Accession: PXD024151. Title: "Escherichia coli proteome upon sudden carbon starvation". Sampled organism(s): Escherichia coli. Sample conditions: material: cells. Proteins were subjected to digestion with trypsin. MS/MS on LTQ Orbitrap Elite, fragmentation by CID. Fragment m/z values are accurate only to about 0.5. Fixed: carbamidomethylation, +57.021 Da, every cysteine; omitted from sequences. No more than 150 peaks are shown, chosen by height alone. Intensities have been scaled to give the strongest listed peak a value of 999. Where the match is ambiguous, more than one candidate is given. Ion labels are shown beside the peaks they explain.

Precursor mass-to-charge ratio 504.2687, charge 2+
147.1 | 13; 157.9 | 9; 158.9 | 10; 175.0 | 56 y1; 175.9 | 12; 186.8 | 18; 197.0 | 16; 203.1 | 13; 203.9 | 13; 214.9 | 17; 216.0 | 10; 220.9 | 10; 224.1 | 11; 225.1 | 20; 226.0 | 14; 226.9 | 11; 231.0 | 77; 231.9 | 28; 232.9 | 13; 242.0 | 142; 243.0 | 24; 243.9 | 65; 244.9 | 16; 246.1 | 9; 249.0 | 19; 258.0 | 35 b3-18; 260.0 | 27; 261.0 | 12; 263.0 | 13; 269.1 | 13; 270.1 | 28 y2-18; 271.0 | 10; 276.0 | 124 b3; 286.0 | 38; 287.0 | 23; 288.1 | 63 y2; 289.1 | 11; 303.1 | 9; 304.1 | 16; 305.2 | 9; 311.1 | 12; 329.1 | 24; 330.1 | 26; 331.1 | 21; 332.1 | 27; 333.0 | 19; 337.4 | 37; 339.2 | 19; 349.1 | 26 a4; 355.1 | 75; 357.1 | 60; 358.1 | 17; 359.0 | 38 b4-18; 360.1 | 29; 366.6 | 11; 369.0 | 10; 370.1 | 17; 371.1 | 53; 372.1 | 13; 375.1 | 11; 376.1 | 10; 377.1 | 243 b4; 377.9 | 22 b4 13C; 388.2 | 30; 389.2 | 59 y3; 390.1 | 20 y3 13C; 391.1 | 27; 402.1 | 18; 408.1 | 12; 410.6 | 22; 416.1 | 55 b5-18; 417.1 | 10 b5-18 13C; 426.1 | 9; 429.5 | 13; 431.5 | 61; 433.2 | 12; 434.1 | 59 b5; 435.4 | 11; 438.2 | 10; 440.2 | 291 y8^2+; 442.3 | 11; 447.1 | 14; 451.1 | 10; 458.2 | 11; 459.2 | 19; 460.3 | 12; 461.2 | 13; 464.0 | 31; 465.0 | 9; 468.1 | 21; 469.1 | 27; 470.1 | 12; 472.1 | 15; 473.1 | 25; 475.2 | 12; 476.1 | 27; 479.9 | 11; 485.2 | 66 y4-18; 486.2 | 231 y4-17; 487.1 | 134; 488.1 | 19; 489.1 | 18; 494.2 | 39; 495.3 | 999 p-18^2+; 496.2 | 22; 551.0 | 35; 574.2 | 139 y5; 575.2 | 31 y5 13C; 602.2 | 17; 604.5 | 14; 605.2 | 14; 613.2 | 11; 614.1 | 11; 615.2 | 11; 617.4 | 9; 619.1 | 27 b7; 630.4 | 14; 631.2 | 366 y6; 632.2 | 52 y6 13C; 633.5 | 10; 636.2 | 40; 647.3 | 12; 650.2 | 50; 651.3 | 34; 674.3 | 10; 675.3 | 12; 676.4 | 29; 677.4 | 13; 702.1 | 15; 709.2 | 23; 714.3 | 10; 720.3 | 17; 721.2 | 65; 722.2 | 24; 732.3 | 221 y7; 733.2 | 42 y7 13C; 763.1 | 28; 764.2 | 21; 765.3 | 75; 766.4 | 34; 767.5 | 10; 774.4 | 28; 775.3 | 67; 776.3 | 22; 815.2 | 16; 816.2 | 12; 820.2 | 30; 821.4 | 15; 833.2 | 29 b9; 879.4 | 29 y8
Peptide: GAFTGANTIR
Certainty: firm, 99%
Could also be: none close
Chemical formula: C43H70N14O14 | Theoretical neutral mass: 1006.5196 Da | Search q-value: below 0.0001 | Source protein: DNA-binding transcriptional regulator NtrC (glnG, P0AFB9) | Position in protein: 215-224 | Taxon: Escherichia coli | Measured neutral mass: 1006.523 Da | Residues the ladder does not order: G1-A2, A6-N7